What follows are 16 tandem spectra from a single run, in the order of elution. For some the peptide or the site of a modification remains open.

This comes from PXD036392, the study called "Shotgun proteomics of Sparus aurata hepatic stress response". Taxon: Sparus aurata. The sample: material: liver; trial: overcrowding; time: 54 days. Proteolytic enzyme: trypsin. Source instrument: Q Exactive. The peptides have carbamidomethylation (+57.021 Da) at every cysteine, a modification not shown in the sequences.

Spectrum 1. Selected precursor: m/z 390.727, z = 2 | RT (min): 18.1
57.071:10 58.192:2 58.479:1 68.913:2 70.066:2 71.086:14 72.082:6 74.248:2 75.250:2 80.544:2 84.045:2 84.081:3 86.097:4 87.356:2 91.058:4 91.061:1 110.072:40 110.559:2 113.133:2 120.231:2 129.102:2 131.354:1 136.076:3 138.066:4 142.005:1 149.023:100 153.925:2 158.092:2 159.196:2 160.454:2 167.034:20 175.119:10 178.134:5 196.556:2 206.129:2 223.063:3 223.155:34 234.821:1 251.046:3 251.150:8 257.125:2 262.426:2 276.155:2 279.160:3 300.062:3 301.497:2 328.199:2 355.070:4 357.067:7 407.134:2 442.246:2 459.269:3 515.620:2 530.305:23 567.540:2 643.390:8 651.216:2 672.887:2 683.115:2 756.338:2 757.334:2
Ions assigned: 175.12 [y1+ +R] | 459.27 [y4+ +NAV] | 530.31 [y5+ +A] | 643.39 [y6+ +I] | 251.15 [b2+ +HI] | 158.09 [y1-NH3+] | 328.20 [y3-NH3+] | 442.25 [y4-NH3+] | 223.16 [a2+] | 257.13 [internal ANA] | 72.08 [V immonium] | 86.10 [L/I immonium] | 110.07 [H immonium]
Call: HIANAVR
Probability: 65%
Competing matches: other (confidence 35%)

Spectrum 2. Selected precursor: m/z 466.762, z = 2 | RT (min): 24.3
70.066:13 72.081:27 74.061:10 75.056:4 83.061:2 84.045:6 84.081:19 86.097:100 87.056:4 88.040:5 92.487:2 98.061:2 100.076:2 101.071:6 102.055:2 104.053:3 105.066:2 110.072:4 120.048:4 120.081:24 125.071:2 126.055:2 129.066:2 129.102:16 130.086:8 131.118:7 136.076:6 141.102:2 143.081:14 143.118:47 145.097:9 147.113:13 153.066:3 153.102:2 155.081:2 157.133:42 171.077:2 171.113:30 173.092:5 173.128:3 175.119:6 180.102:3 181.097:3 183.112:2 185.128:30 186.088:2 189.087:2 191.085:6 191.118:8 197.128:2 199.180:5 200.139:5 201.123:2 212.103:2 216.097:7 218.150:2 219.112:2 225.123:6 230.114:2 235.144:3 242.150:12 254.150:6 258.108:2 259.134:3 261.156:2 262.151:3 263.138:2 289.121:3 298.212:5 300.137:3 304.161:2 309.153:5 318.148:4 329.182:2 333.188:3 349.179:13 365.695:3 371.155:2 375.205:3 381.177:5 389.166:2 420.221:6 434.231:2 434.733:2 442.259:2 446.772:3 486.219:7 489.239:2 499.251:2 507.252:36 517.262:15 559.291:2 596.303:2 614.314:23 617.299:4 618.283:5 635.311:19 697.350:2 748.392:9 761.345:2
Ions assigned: 175.12 [y1+ +R] | 262.15 [y2+ +S] | 333.19 [y3+ +A] | 420.22 [y4+ +S] | 507.25 [y5+ +S] | 635.31 [y6+ +Q] | 748.39 [y7+ +L] | 185.13 [b2+ +AL] | 298.21 [b3+ +L] | 489.24 [y5-H2O+] | 617.30 [y6-H2O+] | 618.28 [y6-NH3+] | 309.15 [y6-H2O++] | 365.70 [y7-H2O++] | 157.13 [a2+] | 329.18 [internal LQS] | 84.05 [Q-NH3 immonium] | 86.10 [L/I immonium] | 101.07 [Q immonium]
Call: ALLQSSASR
Probability: 95%
PTMs: none
Molecular formula: C38H69N13O14
Calculated monoisotopic mass: 931.5087 Da
Explained intensity: 37%
Bond coverage: 7 of 8
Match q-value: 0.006
Order not fixed by the main ion series: A1-L2

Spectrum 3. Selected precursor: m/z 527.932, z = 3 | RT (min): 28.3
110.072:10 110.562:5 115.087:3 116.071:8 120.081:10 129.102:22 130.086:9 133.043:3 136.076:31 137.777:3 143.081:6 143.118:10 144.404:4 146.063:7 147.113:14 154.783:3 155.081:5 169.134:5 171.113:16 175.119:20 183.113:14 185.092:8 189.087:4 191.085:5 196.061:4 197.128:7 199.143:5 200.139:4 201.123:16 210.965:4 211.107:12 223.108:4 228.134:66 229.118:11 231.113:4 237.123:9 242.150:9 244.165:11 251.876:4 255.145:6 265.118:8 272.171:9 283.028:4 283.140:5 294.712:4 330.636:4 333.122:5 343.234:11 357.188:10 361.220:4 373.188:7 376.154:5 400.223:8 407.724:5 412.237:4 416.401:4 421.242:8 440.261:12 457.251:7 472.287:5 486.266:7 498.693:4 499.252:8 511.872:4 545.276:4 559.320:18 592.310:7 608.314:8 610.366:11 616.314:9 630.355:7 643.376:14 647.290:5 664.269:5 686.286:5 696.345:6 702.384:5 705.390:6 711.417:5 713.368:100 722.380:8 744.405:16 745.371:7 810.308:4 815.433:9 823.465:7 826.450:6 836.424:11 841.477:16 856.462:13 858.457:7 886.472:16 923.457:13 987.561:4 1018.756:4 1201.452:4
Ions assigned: nothing assigned
Call: unidentified

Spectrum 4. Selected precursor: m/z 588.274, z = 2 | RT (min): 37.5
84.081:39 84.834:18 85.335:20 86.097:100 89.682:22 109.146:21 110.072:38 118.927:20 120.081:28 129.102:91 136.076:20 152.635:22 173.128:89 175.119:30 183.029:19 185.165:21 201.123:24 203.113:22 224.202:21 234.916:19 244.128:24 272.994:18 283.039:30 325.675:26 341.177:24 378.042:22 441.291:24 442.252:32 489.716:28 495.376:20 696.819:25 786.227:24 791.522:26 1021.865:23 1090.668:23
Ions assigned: nothing assigned
Call: unknown

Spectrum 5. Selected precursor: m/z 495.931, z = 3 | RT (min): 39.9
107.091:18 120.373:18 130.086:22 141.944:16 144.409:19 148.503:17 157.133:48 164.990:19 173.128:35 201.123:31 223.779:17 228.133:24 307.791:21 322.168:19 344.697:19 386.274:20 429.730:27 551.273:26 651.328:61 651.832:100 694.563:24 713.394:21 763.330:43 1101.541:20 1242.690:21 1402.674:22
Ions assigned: 429.73 [y7++] | 1101.54 [y9+ +NE] | 551.27 [y9++] | 651.33 [y11++ +SL] | 157.13 [a2+]
Call: ALSLNEENLGNRR
Probability: 75%
Competing matches: other (confidence 25%)

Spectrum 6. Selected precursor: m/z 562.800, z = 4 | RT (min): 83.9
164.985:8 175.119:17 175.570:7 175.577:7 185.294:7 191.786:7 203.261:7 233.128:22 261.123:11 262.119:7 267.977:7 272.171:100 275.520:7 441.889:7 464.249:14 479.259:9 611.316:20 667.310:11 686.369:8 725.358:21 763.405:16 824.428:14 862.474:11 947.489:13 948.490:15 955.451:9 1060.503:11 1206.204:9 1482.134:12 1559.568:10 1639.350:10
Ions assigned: 175.12 [y1+ +R] | 272.17 [y2+ +P] | 1060.50 [y9+] | 947.49 [b8+] | 611.32 [y5-NH3+] | 948.49 [b8+ 13C]
Call: KRDFTIADLKPYDGLQDPR
Probability: 60%
Competing matches: other (confidence 40%)

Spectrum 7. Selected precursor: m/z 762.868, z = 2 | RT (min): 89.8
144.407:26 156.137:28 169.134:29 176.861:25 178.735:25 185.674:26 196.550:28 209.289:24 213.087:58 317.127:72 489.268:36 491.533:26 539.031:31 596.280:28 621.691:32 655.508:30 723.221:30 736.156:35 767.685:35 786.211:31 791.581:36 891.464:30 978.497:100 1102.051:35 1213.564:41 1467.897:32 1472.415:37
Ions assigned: 891.46 [y9+] | 978.50 [y10+ +S] | 317.13 [b3+ +MGQ]
Call: MGQMVSSGMGLALSR
Probability: 60%
Competing matches: other (confidence 40%)

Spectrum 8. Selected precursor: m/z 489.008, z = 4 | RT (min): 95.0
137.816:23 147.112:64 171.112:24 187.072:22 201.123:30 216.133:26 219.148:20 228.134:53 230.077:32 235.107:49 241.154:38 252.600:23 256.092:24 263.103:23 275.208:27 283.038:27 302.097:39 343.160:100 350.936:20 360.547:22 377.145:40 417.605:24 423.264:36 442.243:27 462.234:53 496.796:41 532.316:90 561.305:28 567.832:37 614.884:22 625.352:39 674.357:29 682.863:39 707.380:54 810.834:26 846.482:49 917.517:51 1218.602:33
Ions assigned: nothing assigned
Call: none found

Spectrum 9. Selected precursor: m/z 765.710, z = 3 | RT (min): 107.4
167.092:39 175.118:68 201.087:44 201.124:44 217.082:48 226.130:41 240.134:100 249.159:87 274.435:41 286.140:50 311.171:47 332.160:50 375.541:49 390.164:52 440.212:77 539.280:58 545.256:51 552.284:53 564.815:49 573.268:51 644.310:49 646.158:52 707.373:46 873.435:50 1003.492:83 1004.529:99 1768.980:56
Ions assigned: nothing assigned
Call: no reliable match

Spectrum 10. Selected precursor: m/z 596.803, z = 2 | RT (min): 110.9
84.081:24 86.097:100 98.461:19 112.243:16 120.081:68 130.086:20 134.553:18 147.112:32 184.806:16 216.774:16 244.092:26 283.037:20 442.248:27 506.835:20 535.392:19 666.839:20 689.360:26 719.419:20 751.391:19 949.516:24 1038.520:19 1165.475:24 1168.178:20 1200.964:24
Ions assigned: 147.11 [y1+ +K] | 689.36 [y5+] | 949.52 [y7+ +FI] | 244.09 [b2+ +EN] | 130.09 [y1-NH3+] | 84.08 [K-NH3 immonium] | 86.10 [L/I immonium] | 120.08 [F immonium]
Call: ENFIQEVWK
Probability: 50%
Competing matches: other (confidence 50%)

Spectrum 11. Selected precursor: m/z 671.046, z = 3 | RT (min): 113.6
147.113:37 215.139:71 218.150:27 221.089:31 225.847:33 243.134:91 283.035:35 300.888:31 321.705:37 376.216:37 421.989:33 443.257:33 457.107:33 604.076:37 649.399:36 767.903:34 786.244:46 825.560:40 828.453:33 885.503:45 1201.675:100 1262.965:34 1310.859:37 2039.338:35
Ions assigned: 147.11 [y1+ +K] | 376.22 [y4+ +GAT] | 1201.68 [y13+] | 828.45 [y17++] | 243.13 [b2+ +LE] | 215.14 [a2+]
Call: LELVAFHPTSSGLLAVGATK
Probability: 85%
Competing matches: other (confidence 15%)
PTMs: none
Molecular formula: C92H151N23O27
Calculated monoisotopic mass: 2010.1150 Da
Explained intensity: 37%
Bond coverage: 5 of 19
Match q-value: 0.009
Order not fixed by the main ion series: L1-E2, V4-H7, P8-V16, G17-T19

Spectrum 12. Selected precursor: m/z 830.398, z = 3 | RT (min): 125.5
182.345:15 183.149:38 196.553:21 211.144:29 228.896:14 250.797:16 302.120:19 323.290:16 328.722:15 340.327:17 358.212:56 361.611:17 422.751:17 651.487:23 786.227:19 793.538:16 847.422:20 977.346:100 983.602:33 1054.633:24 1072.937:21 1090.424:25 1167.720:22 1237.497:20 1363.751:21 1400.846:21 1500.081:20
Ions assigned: nothing assigned
Call: unassigned

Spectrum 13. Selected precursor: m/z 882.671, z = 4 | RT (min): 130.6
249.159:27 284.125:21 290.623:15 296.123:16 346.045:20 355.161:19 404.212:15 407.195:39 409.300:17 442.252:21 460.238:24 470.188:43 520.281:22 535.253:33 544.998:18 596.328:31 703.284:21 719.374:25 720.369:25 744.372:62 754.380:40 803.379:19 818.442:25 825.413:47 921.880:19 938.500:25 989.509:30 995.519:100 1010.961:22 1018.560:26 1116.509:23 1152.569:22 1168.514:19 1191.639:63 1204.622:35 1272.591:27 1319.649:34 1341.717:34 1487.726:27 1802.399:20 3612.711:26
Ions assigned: nothing assigned
Call: unknown

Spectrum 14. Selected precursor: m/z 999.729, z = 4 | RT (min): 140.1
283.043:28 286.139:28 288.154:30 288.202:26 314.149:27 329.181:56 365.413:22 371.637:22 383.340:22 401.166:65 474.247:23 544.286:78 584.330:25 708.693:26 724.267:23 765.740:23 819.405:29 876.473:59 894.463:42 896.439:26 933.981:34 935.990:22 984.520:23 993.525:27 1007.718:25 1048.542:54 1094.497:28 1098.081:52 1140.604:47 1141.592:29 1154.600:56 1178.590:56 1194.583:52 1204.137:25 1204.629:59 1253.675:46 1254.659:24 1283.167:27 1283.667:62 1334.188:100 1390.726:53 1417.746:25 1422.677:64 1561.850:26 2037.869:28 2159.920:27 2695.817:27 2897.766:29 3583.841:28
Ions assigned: nothing assigned
Call: unidentified

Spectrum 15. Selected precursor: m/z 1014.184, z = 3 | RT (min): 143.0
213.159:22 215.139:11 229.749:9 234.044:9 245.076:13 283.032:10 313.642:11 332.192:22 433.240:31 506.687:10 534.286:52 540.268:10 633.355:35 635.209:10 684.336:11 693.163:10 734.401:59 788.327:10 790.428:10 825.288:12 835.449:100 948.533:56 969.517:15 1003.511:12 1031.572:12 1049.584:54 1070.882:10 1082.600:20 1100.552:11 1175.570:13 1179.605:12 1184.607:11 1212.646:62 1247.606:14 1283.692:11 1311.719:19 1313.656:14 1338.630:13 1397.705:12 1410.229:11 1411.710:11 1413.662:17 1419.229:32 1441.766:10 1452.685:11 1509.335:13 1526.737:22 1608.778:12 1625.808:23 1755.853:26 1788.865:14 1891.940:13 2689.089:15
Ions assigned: nothing assigned
Call: not identified

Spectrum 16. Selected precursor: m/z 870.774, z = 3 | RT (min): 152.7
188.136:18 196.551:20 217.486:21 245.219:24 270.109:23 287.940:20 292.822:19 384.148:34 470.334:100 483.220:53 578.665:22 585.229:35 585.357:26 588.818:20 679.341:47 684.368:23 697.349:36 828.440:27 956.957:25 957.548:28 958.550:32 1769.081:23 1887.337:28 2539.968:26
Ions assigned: nothing assigned
Call: unidentified